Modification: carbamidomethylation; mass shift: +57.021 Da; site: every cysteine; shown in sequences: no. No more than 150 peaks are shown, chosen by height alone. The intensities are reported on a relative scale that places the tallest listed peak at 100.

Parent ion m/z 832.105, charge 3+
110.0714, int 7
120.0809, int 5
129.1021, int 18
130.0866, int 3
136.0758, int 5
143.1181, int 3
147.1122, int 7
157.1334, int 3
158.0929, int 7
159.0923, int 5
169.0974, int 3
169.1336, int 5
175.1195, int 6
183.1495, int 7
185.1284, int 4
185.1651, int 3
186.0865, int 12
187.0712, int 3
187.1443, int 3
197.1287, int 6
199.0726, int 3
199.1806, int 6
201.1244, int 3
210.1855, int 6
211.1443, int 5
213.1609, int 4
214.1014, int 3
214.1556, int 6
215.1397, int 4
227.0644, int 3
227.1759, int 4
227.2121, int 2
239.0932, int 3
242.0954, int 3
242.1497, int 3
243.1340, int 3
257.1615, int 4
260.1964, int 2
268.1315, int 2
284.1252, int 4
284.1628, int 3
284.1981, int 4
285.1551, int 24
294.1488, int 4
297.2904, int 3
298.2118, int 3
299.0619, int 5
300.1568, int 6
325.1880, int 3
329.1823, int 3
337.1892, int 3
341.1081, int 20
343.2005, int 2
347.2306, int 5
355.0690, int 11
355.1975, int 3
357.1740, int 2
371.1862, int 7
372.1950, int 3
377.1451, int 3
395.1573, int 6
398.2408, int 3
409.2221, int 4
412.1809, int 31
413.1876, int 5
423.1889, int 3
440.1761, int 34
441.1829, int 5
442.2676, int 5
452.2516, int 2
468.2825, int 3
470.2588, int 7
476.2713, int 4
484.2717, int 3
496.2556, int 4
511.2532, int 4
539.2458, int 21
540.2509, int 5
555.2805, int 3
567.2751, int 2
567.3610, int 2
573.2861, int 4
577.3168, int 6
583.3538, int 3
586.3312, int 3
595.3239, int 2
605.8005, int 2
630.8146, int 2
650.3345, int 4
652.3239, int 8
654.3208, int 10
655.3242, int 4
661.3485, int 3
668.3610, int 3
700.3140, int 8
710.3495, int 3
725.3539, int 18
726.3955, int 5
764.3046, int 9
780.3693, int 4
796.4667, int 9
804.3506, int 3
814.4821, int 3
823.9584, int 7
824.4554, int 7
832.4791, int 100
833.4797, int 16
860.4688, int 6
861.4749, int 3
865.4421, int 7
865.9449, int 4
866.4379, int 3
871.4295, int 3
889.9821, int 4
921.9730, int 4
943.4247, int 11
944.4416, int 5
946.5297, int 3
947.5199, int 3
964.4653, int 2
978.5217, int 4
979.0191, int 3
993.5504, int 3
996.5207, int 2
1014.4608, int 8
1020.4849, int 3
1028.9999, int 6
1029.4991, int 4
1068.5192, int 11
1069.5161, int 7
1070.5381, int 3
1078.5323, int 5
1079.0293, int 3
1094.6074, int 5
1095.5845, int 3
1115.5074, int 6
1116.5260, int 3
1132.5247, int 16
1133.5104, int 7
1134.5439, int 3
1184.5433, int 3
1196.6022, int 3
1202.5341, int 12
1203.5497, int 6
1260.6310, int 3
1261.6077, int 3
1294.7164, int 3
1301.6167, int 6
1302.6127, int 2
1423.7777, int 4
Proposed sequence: [Gln->pyro-Glu]-QDNVVLIALDAVKPGTLPEDEM[Oxidation]K
Confidence: probable, 90%
Molecular formula: C109H180N26O38S; Calculated monoisotopic mass: 2493.2673 Da; Bond coverage: 12 of 22; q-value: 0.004; Observed mass: 2493.293 Da; Residues the ladder does not order: Q1-D2, A8-V12, P14-L17, P18-D20
Fragment ions:
* 129.1021 = y1-H2O
* 130.0866 = y1-NH3
* 147.1122 = y1
* 199.0726 = a2
* 227.0644 = b2
* 294.1488 = y2
* 298.2118 = internal LIA
* 300.1568 = internal ALD
* 341.1081 = b3
* 412.1809 = a4
* 413.1876 = a4 iso1
* 423.1889 = y3
* 440.1761 = b4
* 441.1829 = b4 iso1
* 511.2532 = a5
* 539.2458 = b5
* 540.2509 = b5 iso1
* 630.8146 = y11 2+
* 652.3239 = b6
* 700.3140 = y6-CH4SO
* 764.3046 = y6
* 865.4421 = y16 2+
* 865.9449 = y16 2+ iso1
* 889.9821 = y17-CH4SO 2+
* 921.9730 = y17 2+
* 978.5217 = y18 2+
* 979.0191 = y18 2+ iso1
* 1068.5192 = y10-CH4SO
* 1069.5161 = y10-CH4SO iso1
* 1115.5074 = y10-NH3
* 1132.5247 = y10
* 1260.6310 = y11

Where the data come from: The proteins were cleaved with trypsin. Peptides were fragmented with HCD and the spectra were recorded on Q Exactive.